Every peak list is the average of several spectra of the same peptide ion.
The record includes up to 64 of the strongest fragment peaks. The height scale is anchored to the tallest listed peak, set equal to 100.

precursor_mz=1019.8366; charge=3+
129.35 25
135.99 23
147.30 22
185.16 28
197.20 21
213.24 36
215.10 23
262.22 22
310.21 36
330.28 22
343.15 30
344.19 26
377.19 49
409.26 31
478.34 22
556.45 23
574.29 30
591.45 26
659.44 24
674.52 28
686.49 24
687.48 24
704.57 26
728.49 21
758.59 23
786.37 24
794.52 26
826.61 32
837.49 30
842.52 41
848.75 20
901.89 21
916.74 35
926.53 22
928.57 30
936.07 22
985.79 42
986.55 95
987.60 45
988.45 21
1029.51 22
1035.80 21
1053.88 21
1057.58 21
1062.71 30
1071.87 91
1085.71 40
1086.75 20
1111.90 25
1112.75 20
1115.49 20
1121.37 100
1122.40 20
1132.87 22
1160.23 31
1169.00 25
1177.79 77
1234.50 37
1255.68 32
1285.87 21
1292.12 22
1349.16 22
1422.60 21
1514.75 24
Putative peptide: LTFNDLIVATNGFHNDSLVGSGGFGDVYK
Confidence: high, 99%
Modifications: none | Elemental formula: C138H205N35O44 | Intensity explained: 52% | Stretches of unproven order: L1-T2, F3-N4, A9-T10, G12-F13, N15-D16, S17-L18, G20-S21, F24-D26
Matched peaks:
| m/z | ion |
|---|---|
| 1121.37 | y22^2+ |
| 986.55 | y10 |
| 1071.87 | y21^2+ |
| 1177.79 | y23^2+ |
| 985.79 | y19^2+ |
| 842.52 | y8 |
| 1085.71 | y11 |
| 1234.50 | y24^2+ |
| 310.21 | y2 |
| 916.74 | b8 |
| 826.61 | y16^2+ |
| 409.26 | y3 |
| 574.29 | b5-17 |
| 1062.71 | y21-18^2+ |
| 928.57 | y18^2+ |
| 704.57 | b6 |
| 591.45 | b5 |
| 1514.75 | y15 |
| 686.49 | b6-18 |
| 215.10 | b2 |
| 147.30 | y1 |
| 1292.12 | y25^2+ |
| 1285.87 | y13 |
| 197.20 | b2-18 |
| 1422.60 | y27^2+ |
| 728.49 | y6 |
| 1086.75 | y11 iso1 |

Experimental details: Source species: Zea mays. These are HCD spectra. The fragment scans are low resolution (about ±0.5 m/z).